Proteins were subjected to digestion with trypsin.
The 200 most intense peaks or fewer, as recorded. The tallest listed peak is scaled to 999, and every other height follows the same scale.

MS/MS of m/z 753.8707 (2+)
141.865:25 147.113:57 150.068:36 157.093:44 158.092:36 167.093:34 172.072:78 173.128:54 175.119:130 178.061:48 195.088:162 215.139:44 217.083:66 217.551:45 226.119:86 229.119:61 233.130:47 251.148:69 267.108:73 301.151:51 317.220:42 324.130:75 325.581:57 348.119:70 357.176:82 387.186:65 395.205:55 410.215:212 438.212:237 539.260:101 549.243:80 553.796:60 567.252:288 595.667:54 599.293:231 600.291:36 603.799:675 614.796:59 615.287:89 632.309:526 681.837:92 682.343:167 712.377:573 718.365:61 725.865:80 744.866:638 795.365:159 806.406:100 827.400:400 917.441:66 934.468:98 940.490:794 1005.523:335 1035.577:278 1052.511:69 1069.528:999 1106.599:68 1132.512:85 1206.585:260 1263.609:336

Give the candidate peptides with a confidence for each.
GSVGHELDLGFGYR 99%

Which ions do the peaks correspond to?
y1-NH3 at 158.09 | internal GH-CO at 167.09 | y1 at 175.12 | internal GH at 195.09 | b3-H2O at 226.12 | internal LD at 229.12 | internal HE at 267.11 | b4 at 301.15 | internal GHE at 324.13 | y3 at 395.21 | a5 at 410.22 | b5 at 438.21 | a6 at 539.26 | b6-H2O at 549.24 | b6 at 567.25 | y5 at 599.29 | y5 13C at 600.29 | y10 2+ at 603.80 | y11 2+ at 632.31 | y12 2+ at 681.84 | y6 at 712.38 | precursor-H2O 2+ at 744.87 | b8 at 795.37 | y7 at 827.40 | y8 at 940.49 | y9-NH3 at 1052.51 | y9 at 1069.53 | y10 at 1206.59 | y11 at 1263.61

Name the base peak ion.
Ion y9 is the peak at m/z 1069.528: the last 9 residues (ELDLGFGYR), charge 1+.

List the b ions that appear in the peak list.
b4, b5, b6 and b8.